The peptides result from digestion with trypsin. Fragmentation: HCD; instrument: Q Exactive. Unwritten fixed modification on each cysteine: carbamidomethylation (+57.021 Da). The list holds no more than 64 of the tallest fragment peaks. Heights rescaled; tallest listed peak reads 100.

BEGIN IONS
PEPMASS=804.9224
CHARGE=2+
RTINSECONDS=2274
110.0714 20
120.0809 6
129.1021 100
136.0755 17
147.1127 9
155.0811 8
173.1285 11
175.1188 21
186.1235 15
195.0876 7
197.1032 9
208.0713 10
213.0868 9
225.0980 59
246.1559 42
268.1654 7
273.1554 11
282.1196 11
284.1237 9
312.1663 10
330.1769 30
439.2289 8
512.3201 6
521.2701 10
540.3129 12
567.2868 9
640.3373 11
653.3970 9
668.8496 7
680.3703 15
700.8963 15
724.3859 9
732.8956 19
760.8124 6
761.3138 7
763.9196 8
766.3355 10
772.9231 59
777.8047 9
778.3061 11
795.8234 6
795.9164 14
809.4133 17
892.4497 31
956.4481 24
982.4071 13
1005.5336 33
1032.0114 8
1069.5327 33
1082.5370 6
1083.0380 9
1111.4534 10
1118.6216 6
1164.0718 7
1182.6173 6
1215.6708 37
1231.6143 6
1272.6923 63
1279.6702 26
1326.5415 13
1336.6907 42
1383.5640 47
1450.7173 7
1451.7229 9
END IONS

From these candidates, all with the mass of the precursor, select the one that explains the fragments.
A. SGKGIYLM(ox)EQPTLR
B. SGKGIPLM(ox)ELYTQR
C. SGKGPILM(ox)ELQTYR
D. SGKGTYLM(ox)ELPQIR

The answer is C. How many b and y ions match? 8 for A, 15 for B, 17 for C and 8 for D.

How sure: 99%
Assignments: 175.1188 y1, 439.2289 y3, 567.2868 y4, 680.3703 y5, 809.4133 y6, 956.4481 y7, 1069.5327 y8, 1182.6173 y9, 1279.6702 y10, 640.3373 y10^2, 1336.6907 y11, 668.8496 y11^2, 732.8956 y12^2, 273.1554 b3, 330.1769 b4, 540.3129 b6, 653.3970 b7, 892.4497 y7-64, 1005.5336 y8-64, 1118.6216 y9-64, 1215.6708 y10-64, 1272.6923 y11-64, 700.8963 y12-64^2, 724.3859 y12-17^2, 312.1663 b4-18, 512.3201 a6, 772.9231 p-64^2, 795.9164 p-18^2, 268.1654 int(GPI), 136.0755 imm(Y)